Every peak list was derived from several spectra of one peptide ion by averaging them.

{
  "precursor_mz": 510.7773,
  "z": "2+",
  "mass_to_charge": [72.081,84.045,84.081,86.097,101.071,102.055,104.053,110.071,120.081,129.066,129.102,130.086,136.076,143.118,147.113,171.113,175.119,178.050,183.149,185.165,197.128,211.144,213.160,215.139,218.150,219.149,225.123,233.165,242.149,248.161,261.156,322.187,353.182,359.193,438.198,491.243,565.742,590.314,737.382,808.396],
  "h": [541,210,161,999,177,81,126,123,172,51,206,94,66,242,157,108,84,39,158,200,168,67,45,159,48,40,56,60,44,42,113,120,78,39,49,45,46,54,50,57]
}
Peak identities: 86.097 [immonium L/I]; 72.081 [immonium V]; 143.118 [internal LG-CO]; 185.165 [a_2]; 120.081 [immonium F]; 322.187 [y_2]; 171.113 [internal LG]; 175.119 [y_1]; 808.396 [y_7]; 213.160 [b_2]
Top candidate: VLGTVNDFR
Estimated probability: 0.90
Theoretical neutral mass: 1019.5400 Da
Explained intensity: 48%

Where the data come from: Sample: Escherichia coli. Note that fragmentation was by HCD.